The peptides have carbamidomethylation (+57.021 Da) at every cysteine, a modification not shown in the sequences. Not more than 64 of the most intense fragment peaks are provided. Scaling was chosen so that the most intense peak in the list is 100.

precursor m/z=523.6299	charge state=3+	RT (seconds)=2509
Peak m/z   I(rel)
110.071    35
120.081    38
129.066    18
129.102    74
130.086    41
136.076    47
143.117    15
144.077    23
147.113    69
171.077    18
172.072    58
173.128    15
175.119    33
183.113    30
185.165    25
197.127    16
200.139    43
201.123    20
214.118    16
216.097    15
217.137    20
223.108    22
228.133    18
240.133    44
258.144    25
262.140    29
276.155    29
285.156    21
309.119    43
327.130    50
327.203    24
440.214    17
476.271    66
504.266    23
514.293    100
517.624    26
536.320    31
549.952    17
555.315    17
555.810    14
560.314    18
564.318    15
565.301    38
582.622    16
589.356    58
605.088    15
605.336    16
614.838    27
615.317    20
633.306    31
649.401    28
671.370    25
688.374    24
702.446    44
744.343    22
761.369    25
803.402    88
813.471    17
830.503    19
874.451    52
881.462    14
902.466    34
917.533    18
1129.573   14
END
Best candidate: QVIVNLVDQAGREK
Confidence in the match: firm
Next best: none in contention
Mods: none
Monoisotopic mass: 1567.8682 Da
Error: -0.2 ppm
Explained intensity: 33%
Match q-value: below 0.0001
Precursor neutral mass: 1567.868 Da
Fragment annotation:
- 147.113: y_1
- 276.155: y_2
- 560.314: y_5
- 688.374: y_6
- 803.402: y_7
- 902.466: y_8
- 565.301: y_10++
- 614.838: y_11++
- 228.133: b_2
- 129.102: y_1-H2O
- 130.086: y_1-NH3
- 258.144: y_2-H2O
- 536.320: b_5-H2O
- 649.401: b_6-H2O
- 200.139: a_2
- 517.624: p-H2O+++
- 327.203: internal IVN

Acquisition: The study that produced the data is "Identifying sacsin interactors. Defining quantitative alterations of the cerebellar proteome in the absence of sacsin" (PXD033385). The study covers Homo sapiens and Mus musculus. Enzyme used for proteolysis: trypsin. Fragmented by HCD.